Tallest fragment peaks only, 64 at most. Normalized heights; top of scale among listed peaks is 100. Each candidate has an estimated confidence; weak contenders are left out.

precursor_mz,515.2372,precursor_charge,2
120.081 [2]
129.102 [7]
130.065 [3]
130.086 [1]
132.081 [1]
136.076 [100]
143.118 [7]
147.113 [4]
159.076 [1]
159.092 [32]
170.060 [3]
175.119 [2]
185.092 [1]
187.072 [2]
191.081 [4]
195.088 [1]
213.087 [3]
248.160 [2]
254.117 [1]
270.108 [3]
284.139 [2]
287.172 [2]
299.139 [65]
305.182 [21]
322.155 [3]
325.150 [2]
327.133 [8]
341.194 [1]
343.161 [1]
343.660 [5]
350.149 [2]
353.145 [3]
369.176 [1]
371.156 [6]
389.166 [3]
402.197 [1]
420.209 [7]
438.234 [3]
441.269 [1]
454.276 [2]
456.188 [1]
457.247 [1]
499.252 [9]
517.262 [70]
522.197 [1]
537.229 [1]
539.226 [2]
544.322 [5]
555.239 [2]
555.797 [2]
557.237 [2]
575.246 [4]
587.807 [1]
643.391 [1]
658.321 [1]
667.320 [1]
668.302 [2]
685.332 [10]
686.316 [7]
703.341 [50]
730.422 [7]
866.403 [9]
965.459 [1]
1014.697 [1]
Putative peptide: YYWPDGTK - firm, 99%
Mods: none; Calculated mass: 1028.4603 Da; Precursor error: -0.5 ppm; Backbone bonds with an ion: 7 of 7; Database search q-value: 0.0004
Matched peaks: 129.102 -> y1-H2O, 130.086 -> y1-NH3, 136.076 -> Imm-Y, 147.113 -> y1, 159.076 -> internal GT, 159.092 -> Imm-W, 185.092 -> internal PD-CO, 213.087 -> internal PD, 248.160 -> y2, 270.108 -> internal PDG, 284.139 -> internal WP, 287.172 -> y3-H2O, 299.139 -> a2, 305.182 -> y3, 322.155 -> internal YW-CO, 327.133 -> b2, 343.660 -> y6-NH3++, 350.149 -> internal YW, 371.156 -> internal PDGT, 402.197 -> y4-H2O, 420.209 -> y4, 456.188 -> internal WPDG, 499.252 -> y5-H2O, 517.262 -> y5, 685.332 -> y6-H2O, 686.316 -> y6-NH3, 703.341 -> y6, 866.403 -> y7

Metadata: Protease used: trypsin. The mass spectrometer used for acquisition was Orbitrap Fusion.